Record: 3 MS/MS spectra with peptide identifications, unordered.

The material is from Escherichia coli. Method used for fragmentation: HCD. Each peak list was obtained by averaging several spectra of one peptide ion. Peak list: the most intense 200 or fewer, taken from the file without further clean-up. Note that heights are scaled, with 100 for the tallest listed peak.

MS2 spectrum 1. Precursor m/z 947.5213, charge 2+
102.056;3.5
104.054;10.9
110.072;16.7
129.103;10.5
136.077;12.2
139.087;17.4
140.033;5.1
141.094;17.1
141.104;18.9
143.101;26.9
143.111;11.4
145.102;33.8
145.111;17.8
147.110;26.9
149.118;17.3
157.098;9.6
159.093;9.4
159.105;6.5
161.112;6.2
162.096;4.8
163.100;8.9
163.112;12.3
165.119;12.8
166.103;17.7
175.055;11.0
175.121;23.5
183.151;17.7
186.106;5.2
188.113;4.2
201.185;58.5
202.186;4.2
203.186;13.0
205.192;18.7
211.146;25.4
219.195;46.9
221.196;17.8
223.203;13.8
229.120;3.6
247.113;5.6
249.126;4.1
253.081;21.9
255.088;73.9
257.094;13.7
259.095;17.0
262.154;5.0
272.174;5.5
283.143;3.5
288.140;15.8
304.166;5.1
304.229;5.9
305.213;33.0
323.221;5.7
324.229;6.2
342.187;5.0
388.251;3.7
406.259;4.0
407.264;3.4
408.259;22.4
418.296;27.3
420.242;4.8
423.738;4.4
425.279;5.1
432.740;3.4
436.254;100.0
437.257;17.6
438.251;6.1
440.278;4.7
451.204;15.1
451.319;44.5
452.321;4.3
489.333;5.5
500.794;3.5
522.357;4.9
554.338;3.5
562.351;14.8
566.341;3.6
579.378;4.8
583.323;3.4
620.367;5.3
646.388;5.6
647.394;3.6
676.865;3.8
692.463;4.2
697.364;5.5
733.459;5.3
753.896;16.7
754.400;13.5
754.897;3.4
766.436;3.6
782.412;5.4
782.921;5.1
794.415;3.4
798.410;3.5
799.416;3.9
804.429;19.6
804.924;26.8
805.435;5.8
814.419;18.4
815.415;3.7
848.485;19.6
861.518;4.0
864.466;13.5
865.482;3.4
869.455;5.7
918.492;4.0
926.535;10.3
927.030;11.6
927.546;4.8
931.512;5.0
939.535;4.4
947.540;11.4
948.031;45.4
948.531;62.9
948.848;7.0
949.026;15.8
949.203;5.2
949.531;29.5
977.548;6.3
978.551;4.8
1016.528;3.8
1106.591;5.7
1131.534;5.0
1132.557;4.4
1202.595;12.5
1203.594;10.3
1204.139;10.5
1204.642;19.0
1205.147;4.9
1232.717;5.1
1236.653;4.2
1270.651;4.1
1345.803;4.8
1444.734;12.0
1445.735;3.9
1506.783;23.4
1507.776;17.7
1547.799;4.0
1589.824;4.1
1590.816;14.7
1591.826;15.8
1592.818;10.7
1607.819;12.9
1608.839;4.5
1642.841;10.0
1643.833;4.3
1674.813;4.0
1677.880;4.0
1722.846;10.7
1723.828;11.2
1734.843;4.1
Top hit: [+304.2054]-MFNTAFDALGAK[+304.2054]
Certainty: 99%
Organism: Escherichia coli | Stretches of unproven order: D7-A8
Interpreted peaks: 436.254 (b(1)); 451.319 (y(1)); 305.213 (whole tag); 408.259 (a(1)); 437.257 (b(1) M+1); 562.351 (y(3)-17); 1202.595 (b(8)); 104.054 (imm(M)); 1203.594 (b(8) M+1); 869.455 (b(5)); 697.364 (b(3)); 522.357 (y(2)); 579.378 (y(3)); 452.321 (y(1) M+1); 692.463 (y(4)); 1016.528 (b(6)); 798.410 (b(4)); 583.323 (b(2))

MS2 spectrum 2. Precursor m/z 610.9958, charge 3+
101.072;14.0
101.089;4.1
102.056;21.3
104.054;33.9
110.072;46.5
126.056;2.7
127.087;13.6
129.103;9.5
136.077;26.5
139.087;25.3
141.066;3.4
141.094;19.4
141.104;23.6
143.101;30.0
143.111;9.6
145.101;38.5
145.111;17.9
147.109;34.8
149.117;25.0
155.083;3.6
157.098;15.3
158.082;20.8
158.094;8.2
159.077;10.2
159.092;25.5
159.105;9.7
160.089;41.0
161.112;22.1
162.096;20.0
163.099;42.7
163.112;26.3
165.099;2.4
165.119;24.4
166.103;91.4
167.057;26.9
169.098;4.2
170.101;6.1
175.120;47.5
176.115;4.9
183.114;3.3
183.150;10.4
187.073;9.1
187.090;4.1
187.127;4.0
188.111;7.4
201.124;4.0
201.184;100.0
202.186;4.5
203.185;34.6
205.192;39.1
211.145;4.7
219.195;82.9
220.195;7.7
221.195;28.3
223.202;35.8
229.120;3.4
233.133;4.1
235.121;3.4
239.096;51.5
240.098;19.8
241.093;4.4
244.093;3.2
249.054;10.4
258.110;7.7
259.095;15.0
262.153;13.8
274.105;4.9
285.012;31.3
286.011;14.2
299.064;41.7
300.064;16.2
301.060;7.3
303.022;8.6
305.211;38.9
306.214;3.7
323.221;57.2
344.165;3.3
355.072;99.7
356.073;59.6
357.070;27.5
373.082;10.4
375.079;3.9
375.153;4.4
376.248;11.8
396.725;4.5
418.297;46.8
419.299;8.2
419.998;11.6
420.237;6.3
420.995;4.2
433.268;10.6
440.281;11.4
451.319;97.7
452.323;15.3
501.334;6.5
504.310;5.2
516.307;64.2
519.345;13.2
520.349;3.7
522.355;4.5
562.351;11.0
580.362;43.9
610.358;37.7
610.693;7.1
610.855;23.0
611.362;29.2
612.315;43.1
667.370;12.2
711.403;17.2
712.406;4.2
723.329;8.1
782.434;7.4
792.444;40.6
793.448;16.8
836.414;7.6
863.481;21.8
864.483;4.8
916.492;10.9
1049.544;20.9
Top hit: [+304.2054]-LTTGDAADAMEK[+304.2054]
Certainty: 99%
Organism: Escherichia coli | Stretches of unproven order: T3-D5, A7-D8
Interpreted peaks: 451.319 (y(1)); 418.297 (b(1)); 580.362 (y(2)); 792.444 (b(5)); 305.211 (whole tag); 104.054 (imm(M)); 863.481 (b(6)); 102.056 (imm(E)); 1049.544 (b(8)); 711.403 (y(3)); 793.448 (b(5) M+1); 452.323 (y(1) M+1); 519.345 (b(2)); 562.351 (y(2)-18); 419.299 (b(1) M+1); 782.434 (y(4)); 501.334 (b(2)-18); 864.483 (b(6) M+1); 712.406 (y(3) M+1); 306.214 (whole tag M+1); 520.349 (b(2) M+1)

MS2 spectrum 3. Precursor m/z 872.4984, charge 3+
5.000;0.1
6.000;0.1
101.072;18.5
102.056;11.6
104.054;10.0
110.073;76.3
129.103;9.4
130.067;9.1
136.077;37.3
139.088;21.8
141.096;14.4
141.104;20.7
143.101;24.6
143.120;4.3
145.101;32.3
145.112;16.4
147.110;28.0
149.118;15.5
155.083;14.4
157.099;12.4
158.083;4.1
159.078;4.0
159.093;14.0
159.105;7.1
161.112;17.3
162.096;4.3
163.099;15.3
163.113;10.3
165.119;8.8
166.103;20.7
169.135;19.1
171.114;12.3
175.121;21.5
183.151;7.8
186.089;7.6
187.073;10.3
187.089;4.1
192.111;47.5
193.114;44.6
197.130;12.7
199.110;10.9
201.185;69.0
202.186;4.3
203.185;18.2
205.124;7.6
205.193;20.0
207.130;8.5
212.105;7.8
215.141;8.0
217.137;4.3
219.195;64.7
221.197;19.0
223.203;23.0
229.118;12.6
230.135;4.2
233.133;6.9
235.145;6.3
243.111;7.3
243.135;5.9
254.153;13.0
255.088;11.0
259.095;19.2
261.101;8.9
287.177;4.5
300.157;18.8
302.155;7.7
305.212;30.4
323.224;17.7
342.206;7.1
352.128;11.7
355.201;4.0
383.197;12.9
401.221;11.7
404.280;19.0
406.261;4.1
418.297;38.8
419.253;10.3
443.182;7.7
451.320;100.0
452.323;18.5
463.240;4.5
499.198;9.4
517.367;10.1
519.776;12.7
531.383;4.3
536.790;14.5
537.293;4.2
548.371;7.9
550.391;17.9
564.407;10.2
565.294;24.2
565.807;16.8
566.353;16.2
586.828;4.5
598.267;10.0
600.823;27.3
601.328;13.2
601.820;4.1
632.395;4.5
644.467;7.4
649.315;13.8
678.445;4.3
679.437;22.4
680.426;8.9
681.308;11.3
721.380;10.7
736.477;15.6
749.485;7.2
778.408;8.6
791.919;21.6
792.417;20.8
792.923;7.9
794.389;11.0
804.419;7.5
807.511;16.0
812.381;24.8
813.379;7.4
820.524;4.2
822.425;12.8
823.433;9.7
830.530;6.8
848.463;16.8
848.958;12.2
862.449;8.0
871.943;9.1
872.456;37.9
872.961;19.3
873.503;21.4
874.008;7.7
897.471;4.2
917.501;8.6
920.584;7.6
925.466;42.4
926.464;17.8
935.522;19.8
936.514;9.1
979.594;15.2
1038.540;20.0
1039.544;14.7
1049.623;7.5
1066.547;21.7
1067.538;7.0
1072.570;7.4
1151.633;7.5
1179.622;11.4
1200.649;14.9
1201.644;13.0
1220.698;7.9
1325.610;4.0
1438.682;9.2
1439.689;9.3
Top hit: [+304.2054]-TWETIHGAPVGELLAWVK[+304.2054]
Certainty: 99%
Organism: Escherichia coli | Stretches of unproven order: W2-E3, P9-E12
Interpreted peaks: 451.320 (y(1)); 110.073 (imm(H)); 305.212 (whole tag); 600.823 (b(8)(2+)); 565.294 (b(7)(2+)); 791.919 (b(12)(2+)); 792.417 (b(12)(2+) M+1); 935.522 (b(5)); 300.157 (GEL internal); 452.323 (y(1) M+1); 550.391 (y(2)); 848.463 (b(13)(2+)); 807.511 (y(4)); 736.477 (y(3)); 1200.649 (b(8)); 536.790 (b(6)(2+)); 159.093 (imm(W)); 601.328 (b(8)(2+) M+1); 254.153 (PVG internal); 1201.644 (b(8) M+1); 383.197 (PVGE internal); 822.425 (b(4)); 848.958 (b(13)(2+) M+1); 102.056 (imm(E)); 721.380 (b(3)); 823.433 (b(4) M+1); 936.514 (b(5) M+1); 917.501 (b(5)-18); 792.923 (b(12)(2+) M+2); 920.584 (y(5)); 804.419 (b(4)-18); 1072.570 (b(6)); 537.293 (b(6)(2+) M+1); 601.820 (b(8)(2+) M+2); 406.261 (b(1))